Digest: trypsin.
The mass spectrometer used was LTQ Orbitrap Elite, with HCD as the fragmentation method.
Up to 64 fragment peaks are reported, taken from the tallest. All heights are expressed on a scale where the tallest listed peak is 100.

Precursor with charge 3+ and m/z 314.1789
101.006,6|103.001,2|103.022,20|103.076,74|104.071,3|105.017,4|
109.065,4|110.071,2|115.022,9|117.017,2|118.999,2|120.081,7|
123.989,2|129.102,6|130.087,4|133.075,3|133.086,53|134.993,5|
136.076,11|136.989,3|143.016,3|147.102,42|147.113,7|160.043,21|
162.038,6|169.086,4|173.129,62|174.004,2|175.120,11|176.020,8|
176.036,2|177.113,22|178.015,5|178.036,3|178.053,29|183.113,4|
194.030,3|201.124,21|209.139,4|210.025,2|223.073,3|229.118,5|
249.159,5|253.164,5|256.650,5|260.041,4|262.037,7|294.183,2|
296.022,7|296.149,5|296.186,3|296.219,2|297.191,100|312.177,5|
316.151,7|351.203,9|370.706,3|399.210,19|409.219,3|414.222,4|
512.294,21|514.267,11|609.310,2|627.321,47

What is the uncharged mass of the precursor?
939.515 Da, where the mass equals 3 times (m/z − 1.00728).

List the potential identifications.
LSLDLSHR, probability 99%

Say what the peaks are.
{"173.13": "a2", "627.32": "y5", "512.29": "y4", "201.12": "b2", "399.21": "y3", "175.12": "y1", "316.15": "int SLD", "256.65": "y4++", "312.18": "y2", "183.11": "b2-H2O", "414.22": "y7++", "370.71": "y6++", "110.07": "imm(H)", "609.31": "y5-H2O"}

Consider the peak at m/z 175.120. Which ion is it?
m/z 175.120 corresponds to y1, i.e. the last residue (R), charge 1+.

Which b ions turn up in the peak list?
b2.